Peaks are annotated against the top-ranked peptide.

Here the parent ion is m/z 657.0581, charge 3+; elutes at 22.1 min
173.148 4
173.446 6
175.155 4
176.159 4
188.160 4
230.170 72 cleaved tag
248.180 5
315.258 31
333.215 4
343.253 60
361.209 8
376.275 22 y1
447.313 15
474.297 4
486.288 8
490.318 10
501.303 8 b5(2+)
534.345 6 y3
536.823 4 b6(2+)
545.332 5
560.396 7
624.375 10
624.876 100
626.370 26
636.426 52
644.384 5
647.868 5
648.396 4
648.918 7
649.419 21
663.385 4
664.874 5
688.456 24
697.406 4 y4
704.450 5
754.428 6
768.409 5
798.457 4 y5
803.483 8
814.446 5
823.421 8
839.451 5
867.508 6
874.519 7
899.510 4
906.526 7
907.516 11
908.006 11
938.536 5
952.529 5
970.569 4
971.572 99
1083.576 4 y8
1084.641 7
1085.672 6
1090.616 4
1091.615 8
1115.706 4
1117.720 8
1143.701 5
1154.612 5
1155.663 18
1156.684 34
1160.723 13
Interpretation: (tmt)-GK(tmt)LEDAVTYGTK(tmt)
Probability correct: 90%
Chemical formula: C80[13C]12H152N17[15N]3O26
Calculated monoisotopic mass: 1968.1500 Da
Explained intensity: 14%
Cleavages seen: 7 of 11
Observed mass: 1968.152 Da
Order not shown by the fragments: G1-E4, G10-T11
Another precursor seems to contribute: (tmt)-LPADQLAK(tmt) (2+, m/z 657.41): y2 447.313, y3 560.396, b4 626.370, y4 688.456, b5 754.428, y5 803.483, b6 867.508, y6 874.519, y7 971.572

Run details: Source organism: Arabidopsis thaliana. Recorded for this sample: material: seedling. The digestion used trypsin. The instrument was Q Exactive, and the fragmentation method was HCD.